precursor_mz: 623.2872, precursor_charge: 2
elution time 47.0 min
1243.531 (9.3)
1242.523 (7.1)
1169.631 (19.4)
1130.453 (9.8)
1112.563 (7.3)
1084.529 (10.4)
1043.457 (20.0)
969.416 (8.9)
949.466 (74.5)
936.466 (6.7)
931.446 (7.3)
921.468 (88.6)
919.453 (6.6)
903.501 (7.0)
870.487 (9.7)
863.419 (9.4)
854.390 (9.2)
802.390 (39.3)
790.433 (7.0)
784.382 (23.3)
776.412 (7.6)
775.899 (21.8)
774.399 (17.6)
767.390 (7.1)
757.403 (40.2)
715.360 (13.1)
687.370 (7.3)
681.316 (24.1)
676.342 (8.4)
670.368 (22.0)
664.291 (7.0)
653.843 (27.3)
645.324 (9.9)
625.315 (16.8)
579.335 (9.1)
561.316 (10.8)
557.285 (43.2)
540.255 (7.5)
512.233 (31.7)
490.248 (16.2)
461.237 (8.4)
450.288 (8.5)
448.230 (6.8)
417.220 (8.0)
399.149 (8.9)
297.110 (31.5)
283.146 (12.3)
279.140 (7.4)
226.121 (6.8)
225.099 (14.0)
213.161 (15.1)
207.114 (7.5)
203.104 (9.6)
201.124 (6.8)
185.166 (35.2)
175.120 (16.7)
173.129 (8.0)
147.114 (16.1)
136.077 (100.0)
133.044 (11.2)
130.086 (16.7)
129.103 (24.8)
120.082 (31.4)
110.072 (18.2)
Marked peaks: y2 at 297.110, b2 at 203.104, b4 at 490.248, b6 at 715.360, b7 at 802.390, b8 at 949.466, b7-H2O at 784.382, b8-H2O at 931.446, a6 at 687.370, a7 at 774.399, a8 at 921.468, Imm-F at 120.082, Imm-Y at 136.077
Possible sequences:
* TTMRPQSFYD, probability 0.99
Modified residues: none
Elemental formula: C54H80N14O18S
Calculated mass: 1244.5496 Da
Bonds covered: 5 of 9
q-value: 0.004
Source protein: S-methyl-5'-thioadenosine phosphorylase (MTAP, Q13126)
Precursor neutral mass: 1244.560 Da
Order not shown by the fragments: M3-R4, P5-Q6, Y9-D10

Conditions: Taxon: Homo sapiens. Recorded for this sample: strain: RKO; material: cell lysate; health: colorectal cancer; treatment: glyceraldehyde 3-phosphate. Digestion: trypsin. The instrument was Orbitrap Fusion Lumos, and the fragmentation method was HCD.